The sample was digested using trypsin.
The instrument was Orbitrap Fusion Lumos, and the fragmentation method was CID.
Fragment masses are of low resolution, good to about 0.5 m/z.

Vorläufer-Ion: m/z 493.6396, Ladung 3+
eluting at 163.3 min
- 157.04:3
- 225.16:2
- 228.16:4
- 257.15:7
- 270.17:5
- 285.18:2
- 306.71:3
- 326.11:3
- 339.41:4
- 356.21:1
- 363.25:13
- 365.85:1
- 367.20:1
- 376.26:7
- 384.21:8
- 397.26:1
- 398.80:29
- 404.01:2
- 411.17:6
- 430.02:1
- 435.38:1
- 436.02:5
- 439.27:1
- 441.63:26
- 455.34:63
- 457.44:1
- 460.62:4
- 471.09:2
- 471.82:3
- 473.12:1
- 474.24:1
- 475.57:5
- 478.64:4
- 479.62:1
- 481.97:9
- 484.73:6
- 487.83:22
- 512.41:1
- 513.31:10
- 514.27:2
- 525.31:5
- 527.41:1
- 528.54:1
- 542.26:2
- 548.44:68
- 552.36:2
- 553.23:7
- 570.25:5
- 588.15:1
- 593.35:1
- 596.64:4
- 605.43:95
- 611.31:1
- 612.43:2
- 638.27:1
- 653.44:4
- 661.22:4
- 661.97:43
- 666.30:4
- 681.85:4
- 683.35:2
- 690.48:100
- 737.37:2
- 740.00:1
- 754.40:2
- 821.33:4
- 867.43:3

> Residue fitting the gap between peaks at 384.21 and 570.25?
The residue matching the gap of 186.04 is tryptophan (W), residue mass 186.08.

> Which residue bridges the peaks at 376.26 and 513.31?
The spacing of 137.05 matches histidine (H), whose residue mass is 137.06.

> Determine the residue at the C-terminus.
Lysine (K).

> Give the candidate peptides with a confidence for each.
VGLNWLALVHK(+229.16), probability 99%

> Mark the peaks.
157.04 b2, 257.15 y2^2, 270.17 b3, 306.71 y3^2, 363.25 y4^2, 376.26 y1, 384.21 b4, 398.80 y5^2, 441.63 y9^3, 455.34 y6^2, 487.83 parent-H2O^3, 513.31 y2, 514.27 y2+i, 548.44 y7^2, 553.23 b5-NH3, 570.25 b5, 605.43 y8^2, 661.97 y9^2, 690.48 y10^2, 867.43 b8